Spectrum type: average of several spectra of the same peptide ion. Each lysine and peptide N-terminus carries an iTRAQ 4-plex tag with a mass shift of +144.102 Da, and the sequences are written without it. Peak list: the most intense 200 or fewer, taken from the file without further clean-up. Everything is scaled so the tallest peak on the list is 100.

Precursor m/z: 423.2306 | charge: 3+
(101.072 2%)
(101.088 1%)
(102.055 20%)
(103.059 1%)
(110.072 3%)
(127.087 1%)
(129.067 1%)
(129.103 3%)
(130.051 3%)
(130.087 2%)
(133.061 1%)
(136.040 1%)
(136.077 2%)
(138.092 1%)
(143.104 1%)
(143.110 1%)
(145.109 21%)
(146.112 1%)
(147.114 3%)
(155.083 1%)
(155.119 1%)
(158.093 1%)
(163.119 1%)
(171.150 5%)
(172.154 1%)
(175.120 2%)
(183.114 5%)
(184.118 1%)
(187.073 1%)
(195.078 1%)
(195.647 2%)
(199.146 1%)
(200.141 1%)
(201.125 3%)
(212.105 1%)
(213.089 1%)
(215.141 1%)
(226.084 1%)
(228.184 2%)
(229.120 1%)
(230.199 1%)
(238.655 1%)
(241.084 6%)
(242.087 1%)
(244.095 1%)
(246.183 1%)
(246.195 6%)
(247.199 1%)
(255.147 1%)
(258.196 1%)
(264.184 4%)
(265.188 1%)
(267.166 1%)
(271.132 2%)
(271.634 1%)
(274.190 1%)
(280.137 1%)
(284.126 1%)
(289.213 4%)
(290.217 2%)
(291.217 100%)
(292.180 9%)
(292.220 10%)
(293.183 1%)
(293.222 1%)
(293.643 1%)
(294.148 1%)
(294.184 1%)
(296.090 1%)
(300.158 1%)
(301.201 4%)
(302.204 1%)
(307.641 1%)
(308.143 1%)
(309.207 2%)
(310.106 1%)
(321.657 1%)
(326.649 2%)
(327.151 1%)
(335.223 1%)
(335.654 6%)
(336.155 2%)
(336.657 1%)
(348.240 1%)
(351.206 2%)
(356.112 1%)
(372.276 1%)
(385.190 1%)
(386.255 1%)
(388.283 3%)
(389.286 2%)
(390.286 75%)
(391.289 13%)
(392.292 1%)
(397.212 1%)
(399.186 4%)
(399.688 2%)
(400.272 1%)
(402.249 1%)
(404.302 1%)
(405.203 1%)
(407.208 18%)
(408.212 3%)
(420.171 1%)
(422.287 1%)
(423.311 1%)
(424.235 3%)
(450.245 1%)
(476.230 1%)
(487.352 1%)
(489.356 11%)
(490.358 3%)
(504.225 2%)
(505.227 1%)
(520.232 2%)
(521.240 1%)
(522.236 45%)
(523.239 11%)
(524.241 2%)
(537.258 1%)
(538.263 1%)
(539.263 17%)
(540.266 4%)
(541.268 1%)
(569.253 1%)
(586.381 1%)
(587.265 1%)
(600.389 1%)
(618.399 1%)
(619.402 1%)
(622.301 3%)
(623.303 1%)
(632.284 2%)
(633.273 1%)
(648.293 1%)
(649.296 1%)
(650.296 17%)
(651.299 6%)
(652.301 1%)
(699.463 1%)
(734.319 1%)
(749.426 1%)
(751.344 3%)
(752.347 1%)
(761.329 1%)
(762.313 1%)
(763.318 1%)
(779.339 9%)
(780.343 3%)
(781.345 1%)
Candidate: FDDQEVVK - 0.99
Modifications: only the fixed ones
Elemental formula: C51[13C]6H90N12[15N]2O18
Calculated monoisotopic mass: 1266.6700 Da
Matched intensity: 74%
Marked peaks:
imm(Q) 101.07
imm(E) 102.06
imm(E) isotope 103.06
intact tag 145.11
intact tag isotope 146.11
int(VV-CO) 171.15
int(VV-CO) isotope 172.15
y2 2+ 195.65
int(VV) 199.15
int(EV-CO) 201.13
int(EV) 229.12
int(DQ) 244.10
a1 264.18
a1 isotope 265.19
y1-NH3 274.19
y1 291.22
b1 292.18
y1 isotope 292.22
b1 isotope 293.18
y1 2nd isotope 293.22
y2-H2O 372.28
y2 390.29
y2 isotope 391.29
y2 2nd isotope 392.29
b2 407.21
b2 isotope 408.21
y3 489.36
y3 isotope 490.36
b3-H2O 504.23
b3-H2O isotope 505.23
b3 522.24
b3 isotope 523.24
b3 2nd isotope 524.24
y4-H2O 600.39
y4 618.40
y4 isotope 619.40
a4 622.30
a4 isotope 623.30
b4-H2O 632.28
b4-NH3 633.27
b4 650.30
b4 isotope 651.30
b4 2nd isotope 652.30
a5 751.34
a5 isotope 752.35
b5-H2O 761.33
b5-NH3 762.31
b5-NH3 isotope 763.32
b5 779.34
b5 isotope 780.34
b5 2nd isotope 781.35

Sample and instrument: Taxonomy: Plasmodium falciparum. Method used for fragmentation: HCD.